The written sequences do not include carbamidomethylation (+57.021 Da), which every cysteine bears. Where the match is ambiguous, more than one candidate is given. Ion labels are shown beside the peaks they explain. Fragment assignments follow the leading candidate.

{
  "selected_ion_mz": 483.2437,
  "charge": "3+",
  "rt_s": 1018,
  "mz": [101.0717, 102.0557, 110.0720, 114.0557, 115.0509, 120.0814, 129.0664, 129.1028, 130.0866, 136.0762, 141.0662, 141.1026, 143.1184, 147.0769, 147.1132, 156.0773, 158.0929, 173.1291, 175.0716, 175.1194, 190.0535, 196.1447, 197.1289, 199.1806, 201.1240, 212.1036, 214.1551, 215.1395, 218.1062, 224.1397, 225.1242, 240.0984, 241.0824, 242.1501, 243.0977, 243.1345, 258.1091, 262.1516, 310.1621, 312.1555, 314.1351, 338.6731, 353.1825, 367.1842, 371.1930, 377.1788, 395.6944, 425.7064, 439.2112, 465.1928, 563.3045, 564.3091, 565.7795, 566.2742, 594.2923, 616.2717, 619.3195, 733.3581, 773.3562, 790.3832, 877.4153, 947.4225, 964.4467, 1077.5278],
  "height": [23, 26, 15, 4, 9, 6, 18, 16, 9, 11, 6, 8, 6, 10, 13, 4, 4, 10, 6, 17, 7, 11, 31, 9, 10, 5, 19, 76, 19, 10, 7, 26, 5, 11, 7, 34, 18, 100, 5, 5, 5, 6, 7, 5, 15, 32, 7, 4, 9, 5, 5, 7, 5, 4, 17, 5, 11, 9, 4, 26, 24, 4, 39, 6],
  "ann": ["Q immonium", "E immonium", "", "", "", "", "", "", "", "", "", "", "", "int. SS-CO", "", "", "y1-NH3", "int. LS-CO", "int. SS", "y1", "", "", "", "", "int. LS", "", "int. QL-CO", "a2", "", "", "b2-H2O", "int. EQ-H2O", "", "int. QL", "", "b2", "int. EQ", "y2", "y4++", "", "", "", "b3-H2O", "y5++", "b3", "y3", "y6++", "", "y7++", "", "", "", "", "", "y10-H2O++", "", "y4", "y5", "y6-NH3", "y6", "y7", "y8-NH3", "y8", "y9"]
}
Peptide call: LEQLSSGNK[GG]DSR
Assignment confidence: secure
Other possibilities: none
Mass error: +2.1 ppm
Share of listed intensity explained: 69%
Cleavages seen: 10 of 11
Source protein: CCAAT/enhancer-binding protein zeta (CEBPZ, Q03701)
Location: 315-326
Protein's organism: Homo sapiens
Neutral mass: 1446.709 Da
Residues whose order the peaks leave open: L1-E2

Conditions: Origin (species): Homo sapiens. Digestion: trypsin. Instrument = Q Exactive; fragmentation = HCD.